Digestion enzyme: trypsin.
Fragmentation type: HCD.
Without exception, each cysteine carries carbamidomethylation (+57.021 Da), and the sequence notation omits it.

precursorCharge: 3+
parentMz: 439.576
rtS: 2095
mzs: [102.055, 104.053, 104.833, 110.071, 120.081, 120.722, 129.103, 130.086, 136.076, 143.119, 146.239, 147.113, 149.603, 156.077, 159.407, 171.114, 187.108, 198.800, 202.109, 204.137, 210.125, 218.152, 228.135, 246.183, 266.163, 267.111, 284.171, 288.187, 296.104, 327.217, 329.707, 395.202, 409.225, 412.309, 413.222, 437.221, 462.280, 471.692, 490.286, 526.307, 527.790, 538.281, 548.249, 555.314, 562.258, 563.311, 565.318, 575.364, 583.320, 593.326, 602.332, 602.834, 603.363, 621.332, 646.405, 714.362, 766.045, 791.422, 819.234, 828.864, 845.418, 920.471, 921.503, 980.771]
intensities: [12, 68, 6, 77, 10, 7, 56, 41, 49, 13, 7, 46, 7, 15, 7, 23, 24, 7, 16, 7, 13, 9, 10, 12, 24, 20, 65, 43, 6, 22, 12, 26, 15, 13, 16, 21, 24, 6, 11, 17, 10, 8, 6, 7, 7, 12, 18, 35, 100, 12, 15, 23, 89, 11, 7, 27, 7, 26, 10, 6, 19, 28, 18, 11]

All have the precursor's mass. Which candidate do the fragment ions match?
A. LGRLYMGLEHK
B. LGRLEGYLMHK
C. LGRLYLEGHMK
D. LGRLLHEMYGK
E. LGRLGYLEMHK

The peptide is LGRLYMGLEHK (A). b and y ion matches: 10 for A, 4 for B, 5 for C, 4 for D and 4 for E.

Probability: 0.99
Annotation: 147.113 (y1) | 284.171 (y2) | 413.222 (y3) | 526.307 (y4) | 583.320 (y5) | 714.362 (y6) | 171.114 (b2) | 327.217 (b3) | 603.363 (b5) | 791.422 (b7) | 129.103 (y1-H2O) | 130.086 (y1-NH3) | 266.163 (y2-H2O) | 395.202 (y3-H2O) | 565.318 (y5-H2O) | 143.119 (a2) | 575.364 (a5) | 267.111 (internal-EH) | 102.055 (imm E) | 104.053 (imm M) | 110.071 (imm H) | 136.076 (imm Y)